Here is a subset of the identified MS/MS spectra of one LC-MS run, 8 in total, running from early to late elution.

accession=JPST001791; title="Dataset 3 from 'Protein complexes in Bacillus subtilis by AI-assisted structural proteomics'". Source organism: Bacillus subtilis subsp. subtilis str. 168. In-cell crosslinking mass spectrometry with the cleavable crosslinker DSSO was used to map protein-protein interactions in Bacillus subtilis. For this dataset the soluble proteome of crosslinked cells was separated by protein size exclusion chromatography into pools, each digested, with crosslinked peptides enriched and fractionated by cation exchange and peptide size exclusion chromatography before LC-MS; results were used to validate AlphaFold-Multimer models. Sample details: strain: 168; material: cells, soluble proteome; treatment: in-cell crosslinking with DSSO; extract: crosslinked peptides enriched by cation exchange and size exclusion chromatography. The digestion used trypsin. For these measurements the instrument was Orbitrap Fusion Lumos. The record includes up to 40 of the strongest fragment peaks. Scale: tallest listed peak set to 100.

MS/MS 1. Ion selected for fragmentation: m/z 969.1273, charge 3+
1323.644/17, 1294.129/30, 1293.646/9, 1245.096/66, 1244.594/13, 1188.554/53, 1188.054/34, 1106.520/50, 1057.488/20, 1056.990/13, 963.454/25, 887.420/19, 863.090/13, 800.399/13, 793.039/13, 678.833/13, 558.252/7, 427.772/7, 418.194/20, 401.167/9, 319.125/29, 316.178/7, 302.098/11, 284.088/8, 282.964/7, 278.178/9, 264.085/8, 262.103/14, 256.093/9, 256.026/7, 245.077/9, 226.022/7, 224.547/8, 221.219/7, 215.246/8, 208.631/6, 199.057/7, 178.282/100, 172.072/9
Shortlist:
1. KIEHTNSLSTAC[+71.0371]ELC[+71.0371]GDPAVYIVGNE 90%
Protein's organism: Bacillus subtilis
Assignments: 245.077 = y(2)-NH3; 262.103 = y(2); 302.098 = y(3)-NH3; 319.125 = y(3); 401.167 = y(4)-NH3; 418.194 = y(4); 678.833 = b(12)(2+); 963.454 = precursor-NH3(3+); 1056.990 = b(19)(2+); 1057.488 = b(19)(2+) 13C; 1106.520 = b(20)(2+); 1188.054 = b(21)(2+); 1188.554 = b(21)(2+) 13C; 1244.594 = b(22)(2+); 1294.129 = b(23)(2+)

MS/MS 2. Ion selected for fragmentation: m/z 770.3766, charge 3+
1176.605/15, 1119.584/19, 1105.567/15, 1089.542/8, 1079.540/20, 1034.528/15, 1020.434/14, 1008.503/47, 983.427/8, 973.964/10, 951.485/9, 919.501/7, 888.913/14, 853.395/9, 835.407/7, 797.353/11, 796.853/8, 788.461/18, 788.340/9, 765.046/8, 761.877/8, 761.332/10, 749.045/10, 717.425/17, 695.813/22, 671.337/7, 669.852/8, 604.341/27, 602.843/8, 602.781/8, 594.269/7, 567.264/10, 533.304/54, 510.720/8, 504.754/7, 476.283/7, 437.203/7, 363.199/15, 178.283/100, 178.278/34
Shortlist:
1. RNAMGASNAM[Oxidation]IAADMALAGITSR 90%
2. RNAM[Oxidation]GASNAMIAADMALAGITSR 5%
The site of the modification is ambiguous.
Calculated monoisotopic mass: 2308.1086 Da | Matched intensity: 54% | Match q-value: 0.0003 | Protein's organism: Bacillus subtilis
Assignments (best match): 363.199 = y(3); 437.203 = b(9)(2+); 476.283 = y(4); 510.720 = b(10)(2+); 533.304 = y(5); 567.264 = b(11)(2+); 594.269 = b(12)-NH3(2+); 602.781 = b(12)(2+); 604.341 = y(6); 695.813 = b(14)(2+); 717.425 = y(7); 749.045 = precursor-CH4SO(3+); 761.332 = b(15)(2+); 788.340 = b(16)-NH3(2+); 788.461 = y(8); 796.853 = b(16)(2+); 797.353 = b(16)(2+) 13C; 853.395 = b(17)(2+); 888.913 = b(18)(2+); 919.501 = y(9); 973.964 = b(20)(2+); 1020.434 = b(10); 1034.528 = y(10); 1105.567 = y(11); 1176.605 = y(12)

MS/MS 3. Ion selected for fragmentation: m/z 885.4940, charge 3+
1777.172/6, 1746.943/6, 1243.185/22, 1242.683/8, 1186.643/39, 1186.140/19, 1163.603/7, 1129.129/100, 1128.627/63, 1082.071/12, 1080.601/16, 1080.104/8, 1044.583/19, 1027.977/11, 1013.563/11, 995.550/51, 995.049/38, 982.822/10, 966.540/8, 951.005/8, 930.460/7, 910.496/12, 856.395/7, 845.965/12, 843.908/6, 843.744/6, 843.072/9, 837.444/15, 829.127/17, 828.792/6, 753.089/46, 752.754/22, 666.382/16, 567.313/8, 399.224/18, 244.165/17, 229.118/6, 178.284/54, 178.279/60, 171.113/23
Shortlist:
1. AVIDPAVGLQGYQAREIAFAINIPK 90%
Calculated monoisotopic mass: 2653.4592 Da | Matched intensity: 61% | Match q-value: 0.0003 | Protein's organism: Bacillus subtilis
Assignments: 171.113 = b(2); 244.165 = y(2); 399.224 = b(4); 567.313 = b(6); 666.382 = b(7); 828.792 = y(23)(3+); 829.127 = y(23)(3+) 13C; 845.965 = y(15)(2+); 966.540 = y(17)(2+); 995.049 = y(18)(2+); 995.550 = y(18)(2+) 13C; 1044.583 = y(19)(2+); 1080.104 = y(20)(2+); 1080.601 = y(20)(2+) 13C; 1128.627 = y(21)(2+); 1129.129 = y(21)(2+) 13C; 1186.140 = y(22)(2+); 1186.643 = y(22)(2+) 13C; 1242.683 = y(23)(2+); 1243.185 = y(23)(2+) 13C

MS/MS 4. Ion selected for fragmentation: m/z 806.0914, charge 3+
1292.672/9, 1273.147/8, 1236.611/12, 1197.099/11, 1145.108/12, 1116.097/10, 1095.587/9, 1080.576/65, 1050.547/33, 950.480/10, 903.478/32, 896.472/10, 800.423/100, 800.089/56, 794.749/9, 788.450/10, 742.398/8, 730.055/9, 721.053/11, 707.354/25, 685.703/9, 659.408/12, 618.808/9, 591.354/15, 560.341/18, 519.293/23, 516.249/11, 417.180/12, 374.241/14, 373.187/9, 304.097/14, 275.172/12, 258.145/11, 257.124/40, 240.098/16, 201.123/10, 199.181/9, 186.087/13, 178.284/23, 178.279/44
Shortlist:
1. QGAPSAIEKLEELFDEVSVVQK 99%
Calculated monoisotopic mass: 2415.2533 Da | Matched intensity: 62% | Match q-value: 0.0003 | Protein's organism: Bacillus subtilis
Assignments: 186.087 = b(2); 240.098 = b(3)-NH3; 257.124 = b(3); 258.145 = y(2)-NH3; 275.172 = y(2); 374.241 = y(3); 560.341 = y(5); 618.808 = b(12)-NH3(2+); 659.408 = y(6); 788.450 = y(7); 800.089 = precursor-H2O(3+); 800.423 = precursor-NH3(3+); 896.472 = y(15)(2+); 903.478 = y(8); 1050.547 = y(9); 1080.576 = y(19)(2+); 1116.097 = y(20)(2+); 1236.611 = b(12)-NH3; 1292.672 = y(11)

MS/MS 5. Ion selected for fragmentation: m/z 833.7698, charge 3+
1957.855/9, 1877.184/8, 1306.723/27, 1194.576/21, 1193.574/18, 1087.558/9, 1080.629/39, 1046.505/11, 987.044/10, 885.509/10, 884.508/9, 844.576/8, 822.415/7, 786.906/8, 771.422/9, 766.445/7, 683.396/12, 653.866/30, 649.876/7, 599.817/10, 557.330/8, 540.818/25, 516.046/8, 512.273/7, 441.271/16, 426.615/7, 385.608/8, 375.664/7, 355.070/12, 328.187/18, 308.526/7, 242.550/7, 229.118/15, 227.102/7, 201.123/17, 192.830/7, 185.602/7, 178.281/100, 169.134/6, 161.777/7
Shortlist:
1. DLVILESM[Oxidation]EFPEPVIDVAIEPK 90%
Calculated monoisotopic mass: 2498.2866 Da | Matched intensity: 52% | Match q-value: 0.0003 | Protein's organism: Bacillus subtilis
Assignments: 201.123 = a(2); 227.102 = int(PE); 229.118 = b(2); 328.187 = b(3); 441.271 = b(4); 540.818 = y(10)(2+); 557.330 = y(5); 653.866 = y(12)(2+); 683.396 = b(6); 771.422 = y(7); 884.508 = y(8); 885.509 = y(8) 13C; 1046.505 = b(9); 1080.629 = y(10); 1193.574 = b(10); 1194.576 = b(10) 13C; 1306.723 = y(12)

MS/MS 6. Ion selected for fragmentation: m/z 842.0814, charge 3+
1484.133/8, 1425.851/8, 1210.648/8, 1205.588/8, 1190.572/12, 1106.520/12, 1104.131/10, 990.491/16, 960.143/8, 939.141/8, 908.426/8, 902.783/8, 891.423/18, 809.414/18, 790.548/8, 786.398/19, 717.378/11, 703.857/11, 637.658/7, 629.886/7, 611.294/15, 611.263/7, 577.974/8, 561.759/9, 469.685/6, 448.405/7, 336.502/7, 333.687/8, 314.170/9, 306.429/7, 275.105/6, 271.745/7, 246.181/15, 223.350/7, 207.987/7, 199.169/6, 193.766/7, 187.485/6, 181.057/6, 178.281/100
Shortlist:
1. M[+15.9949]DFKQEVLDVLAEVC[+71.0371]QDDIVK 90%
Protein's organism: Bacillus subtilis
Assignments: 246.181 = y(2); 314.170 = int(LAE); 561.759 = b(9)(2+); 611.294 = b(10)(2+); 717.378 = y(6); 891.423 = y(7); 990.491 = y(8); 1190.572 = y(10)

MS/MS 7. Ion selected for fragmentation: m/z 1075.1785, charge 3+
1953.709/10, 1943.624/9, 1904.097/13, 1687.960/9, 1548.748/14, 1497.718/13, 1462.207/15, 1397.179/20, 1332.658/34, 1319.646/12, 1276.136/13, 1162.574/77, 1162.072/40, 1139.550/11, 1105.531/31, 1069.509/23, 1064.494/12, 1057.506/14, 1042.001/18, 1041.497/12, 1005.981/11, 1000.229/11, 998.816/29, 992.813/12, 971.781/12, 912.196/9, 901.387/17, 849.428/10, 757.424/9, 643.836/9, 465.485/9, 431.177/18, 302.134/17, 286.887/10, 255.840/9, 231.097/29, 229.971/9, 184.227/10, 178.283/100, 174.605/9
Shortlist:
1. TEAEENNIIQAYEAVQTVYHLVC[+71.0371]ETER 90%
Protein's organism: Bacillus subtilis
Assignments: 231.097 = b(2); 302.134 = b(3); 431.177 = b(4); 901.387 = b(8); 1005.981 = y(16)(2+); 1041.497 = y(17)(2+); 1042.001 = y(17)(2+) 13C; 1057.506 = y(8); 1069.509 = precursor-NH3(3+); 1105.531 = y(18)(2+); 1162.072 = y(19)(2+); 1162.574 = y(19)(2+) 13C; 1319.646 = y(10); 1332.658 = y(22)(2+); 1397.179 = y(23)(2+); 1548.748 = y(12)

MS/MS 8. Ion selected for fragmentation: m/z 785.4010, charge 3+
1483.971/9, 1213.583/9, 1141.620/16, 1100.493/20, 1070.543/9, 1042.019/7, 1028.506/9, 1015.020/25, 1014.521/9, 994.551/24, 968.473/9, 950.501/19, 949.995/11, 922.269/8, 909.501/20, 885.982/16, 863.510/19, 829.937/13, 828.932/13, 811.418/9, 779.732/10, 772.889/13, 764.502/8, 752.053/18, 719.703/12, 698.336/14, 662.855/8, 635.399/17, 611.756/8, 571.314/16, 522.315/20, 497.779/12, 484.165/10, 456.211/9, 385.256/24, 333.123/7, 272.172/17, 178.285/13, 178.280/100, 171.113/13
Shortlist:
1. TPQEEILC[+71.0371]DLFMEVLHLPR 90%
Protein's organism: Bacillus subtilis
Assignments: 171.113 = a(2); 272.172 = y(2); 385.256 = y(3); 456.211 = b(4); 497.779 = y(8)(2+); 522.315 = y(4); 571.314 = y(9)(2+); 635.399 = y(5); 698.336 = b(6); 779.732 = precursor-NH3(3+); 811.418 = b(7); 828.932 = y(13)(2+); 863.510 = y(7); 949.995 = y(15)(2+); 950.501 = y(15)(2+) 13C; 994.551 = y(8); 1014.521 = y(16)(2+); 1042.019 = b(17)(2+); 1100.493 = b(9); 1141.620 = y(9); 1213.583 = b(10)